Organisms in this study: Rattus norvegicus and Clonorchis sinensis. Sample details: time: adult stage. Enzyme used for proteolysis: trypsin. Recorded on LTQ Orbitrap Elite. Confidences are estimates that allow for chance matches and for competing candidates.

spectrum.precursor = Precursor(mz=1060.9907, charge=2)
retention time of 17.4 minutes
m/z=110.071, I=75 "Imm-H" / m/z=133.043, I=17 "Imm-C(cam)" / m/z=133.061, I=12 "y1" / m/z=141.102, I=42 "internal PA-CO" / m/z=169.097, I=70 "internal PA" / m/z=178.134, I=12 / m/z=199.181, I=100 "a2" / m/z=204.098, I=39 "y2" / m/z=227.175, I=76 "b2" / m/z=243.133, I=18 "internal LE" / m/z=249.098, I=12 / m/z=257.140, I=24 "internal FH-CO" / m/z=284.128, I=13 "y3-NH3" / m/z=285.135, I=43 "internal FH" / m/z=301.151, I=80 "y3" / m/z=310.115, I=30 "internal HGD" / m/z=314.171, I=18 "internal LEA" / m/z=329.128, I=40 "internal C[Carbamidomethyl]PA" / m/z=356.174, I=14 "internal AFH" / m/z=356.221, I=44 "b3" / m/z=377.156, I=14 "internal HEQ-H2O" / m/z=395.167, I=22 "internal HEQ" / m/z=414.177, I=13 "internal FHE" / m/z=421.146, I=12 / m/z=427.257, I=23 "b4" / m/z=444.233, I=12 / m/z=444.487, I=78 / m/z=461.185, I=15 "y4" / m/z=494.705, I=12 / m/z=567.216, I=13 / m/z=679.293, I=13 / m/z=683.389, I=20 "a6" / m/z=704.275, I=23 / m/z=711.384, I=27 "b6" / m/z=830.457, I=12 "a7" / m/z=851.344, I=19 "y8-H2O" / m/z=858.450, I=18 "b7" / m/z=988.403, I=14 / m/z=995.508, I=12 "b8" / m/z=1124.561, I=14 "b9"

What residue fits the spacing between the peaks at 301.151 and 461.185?
The two peaks differ by 160.034; this matches cysteine (C) with carbamidomethylation, residue mass 160.031.

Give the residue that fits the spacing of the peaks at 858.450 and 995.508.
The peaks are 137.058 apart, matching histidine (H) with residue mass 137.059.

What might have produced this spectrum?
LLEAFHFHEQHGDVC[Carbamidomethyl]PAN (confidence 99%)

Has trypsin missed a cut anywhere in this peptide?
None.

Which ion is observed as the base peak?
m/z 199.181 is identified as a2, representing the first 2 residues (LL), charge 1+, minus CO.

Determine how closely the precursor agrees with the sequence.
Calc. m/z 1060.9840, error +6.3 ppm.